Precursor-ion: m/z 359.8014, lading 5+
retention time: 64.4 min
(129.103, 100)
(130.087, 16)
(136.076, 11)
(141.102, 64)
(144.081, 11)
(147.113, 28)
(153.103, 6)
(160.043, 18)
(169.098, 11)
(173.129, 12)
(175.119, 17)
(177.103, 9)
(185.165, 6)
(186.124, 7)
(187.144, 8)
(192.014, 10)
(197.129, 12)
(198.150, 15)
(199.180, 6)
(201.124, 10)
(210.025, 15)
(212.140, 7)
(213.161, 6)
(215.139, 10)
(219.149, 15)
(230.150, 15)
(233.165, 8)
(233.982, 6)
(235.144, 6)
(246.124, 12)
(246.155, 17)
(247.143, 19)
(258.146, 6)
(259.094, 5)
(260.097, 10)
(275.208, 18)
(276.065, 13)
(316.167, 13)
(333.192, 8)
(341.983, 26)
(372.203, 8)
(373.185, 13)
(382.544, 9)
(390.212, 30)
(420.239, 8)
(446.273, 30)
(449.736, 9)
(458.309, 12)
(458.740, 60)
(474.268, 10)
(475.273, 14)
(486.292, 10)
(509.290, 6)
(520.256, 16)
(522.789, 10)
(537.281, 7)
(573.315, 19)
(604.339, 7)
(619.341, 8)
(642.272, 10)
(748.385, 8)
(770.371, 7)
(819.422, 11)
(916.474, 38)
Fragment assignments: 147.113 (y1 +K), 275.208 (y2 +K), 619.341 (y5 +TQD), 748.385 (y6 +E), 819.422 (y7 +A), 916.474 (y8 +P), 458.740 (y8^2+), 522.789 (y9^2+ +K), 573.315 (y10^2+ +T), 382.544 (y10^3+), 420.239 (y11^3+ +I), 186.124 (b1 +[+57.0215]-K), 333.192 (b2 +F), 390.212 (b3 +G), 537.281 (b4 +F), 129.103 (y1-H2O), 130.087 (y1-NH3), 449.736 (y8-H2O^2+), 316.167 (b2-NH3), 372.203 (b3-H2O), 373.185 (b3-NH3), 520.256 (b4-NH3), 509.290 (a4), 642.272 (internal-PAETQD)
Rank 1: [+57.0215]-KFGFITKPAETQDKK [moderate, 80%]; K[+57.0215]FGFITKPAETQDKK [very weak, 10%]
The peaks do not settle the modification site.
From protein: 5'-3' exoribonuclease 1 (XRN1, P22147); Organism: Saccharomyces cerevisiae; Observed mass: 1793.971 Da

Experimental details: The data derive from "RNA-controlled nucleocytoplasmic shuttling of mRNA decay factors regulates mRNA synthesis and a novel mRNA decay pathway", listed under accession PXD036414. Species sampled: Saccharomyces cerevisiae. The sample: treatment: anti-FLAG pull-down (bait Xrn1-FLAG); extract: SDS-PAGE in-gel tryptic digest. Proteins were proteolysed with trypsin. Spectra were recorded on Q Exactive using HCD fragmentation.